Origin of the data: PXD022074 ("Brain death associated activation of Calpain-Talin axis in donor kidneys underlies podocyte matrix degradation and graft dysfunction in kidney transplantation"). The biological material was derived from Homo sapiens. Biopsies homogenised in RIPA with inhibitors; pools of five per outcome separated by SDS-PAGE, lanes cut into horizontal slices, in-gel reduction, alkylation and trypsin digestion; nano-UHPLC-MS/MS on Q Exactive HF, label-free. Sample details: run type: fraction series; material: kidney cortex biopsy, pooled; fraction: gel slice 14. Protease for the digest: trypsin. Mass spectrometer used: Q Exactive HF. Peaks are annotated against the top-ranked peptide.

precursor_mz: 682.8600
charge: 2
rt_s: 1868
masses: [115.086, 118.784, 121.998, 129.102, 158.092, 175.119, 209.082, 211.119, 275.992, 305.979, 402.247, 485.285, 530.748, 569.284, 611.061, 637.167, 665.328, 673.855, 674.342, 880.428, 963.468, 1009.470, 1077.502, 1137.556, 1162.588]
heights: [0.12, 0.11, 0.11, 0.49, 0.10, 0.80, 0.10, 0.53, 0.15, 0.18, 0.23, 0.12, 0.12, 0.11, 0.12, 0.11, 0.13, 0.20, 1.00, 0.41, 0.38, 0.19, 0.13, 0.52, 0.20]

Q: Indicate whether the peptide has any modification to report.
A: None.

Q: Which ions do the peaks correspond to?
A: y1+ at 175.119 | y3+ at 402.247 | y6+ at 880.428 | y7+ at 1009.470 | y8+ at 1137.556 | y8++ at 569.284 | b4+ at 485.285 | b7+ at 963.468 | b8+ at 1077.502 | y1-NH3+ at 158.092 | b2-NH3+ at 211.119 | b8-NH3++ at 530.748 | precursor-H2O++ at 673.855 | precursor-NH3++ at 674.342

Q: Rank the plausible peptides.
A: ARKEYWENLR
Confidence: near certain, 99%

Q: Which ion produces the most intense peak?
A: The ion precursor-NH3++ gives the peak at m/z 674.342; it corresponds to the whole peptide after loss of ammonia.